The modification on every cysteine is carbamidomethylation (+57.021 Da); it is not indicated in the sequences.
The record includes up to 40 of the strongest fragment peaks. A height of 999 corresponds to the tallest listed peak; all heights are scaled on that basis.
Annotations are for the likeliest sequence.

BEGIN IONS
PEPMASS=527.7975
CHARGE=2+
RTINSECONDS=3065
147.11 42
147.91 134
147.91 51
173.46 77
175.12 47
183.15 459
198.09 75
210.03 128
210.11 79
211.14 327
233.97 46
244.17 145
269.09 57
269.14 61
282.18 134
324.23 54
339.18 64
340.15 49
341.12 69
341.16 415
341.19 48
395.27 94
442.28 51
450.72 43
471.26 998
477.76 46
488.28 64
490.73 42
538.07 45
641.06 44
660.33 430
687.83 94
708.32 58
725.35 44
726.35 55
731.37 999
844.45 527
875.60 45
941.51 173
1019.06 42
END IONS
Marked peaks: 175.12 (y1 +R); 488.28 (y4 +IAE); 660.33 (y6 +GD); 731.37 (y7 +A); 844.45 (y8 +I); 941.51 (y9 +P); 471.26 (y9++); 211.14 (b2 +LP); 324.23 (b3 +I); 395.27 (b4 +A); 183.15 (a2); 282.18 (int(PIA))
Likeliest peptide: LPIAGDIAER [0.99]
Monoisotopic mass: 1053.5819 Da
Backbone bonds with an ion: 6 of 9
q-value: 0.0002
From protein: Conserved membrane protein (cbdbA740, A0A916KME0)
Location: 96-105
Species: Dehalococcoides mccartyi

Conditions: This one is from Dehalococcoides mccartyi CBDB1. The study examines how the proteome and the lysine acetylome of the organohalide-respiring bacterium Dehalococcoides mccartyi strain CBDB1 change across growth phases when it grows on 1,2,3-trichlorobenzene. Triplicate cultures were harvested in exponential and stationary phase. A second experiment also covered the inoculum and a control culture without electron acceptor, alongside transcript quantification of reductive dehalogenase genes. Urea lysis with freeze/thaw and sonication, DTT/IAA, trypsin digestion, C18 desalting; acetyl-lysine peptides enriched with PTMScan antibody beads; nanoLC C18 100 min gradient, Orbitrap Fusion or Q Exactive HF, HCD data-dependent acquisition. Sample conditions: strain: CBDB1; material: cells; medium: carbonate-buffered synthetic medium with acetate, hydrogen and 1,2,3-trichlorobenzene. Digestion protease: trypsin.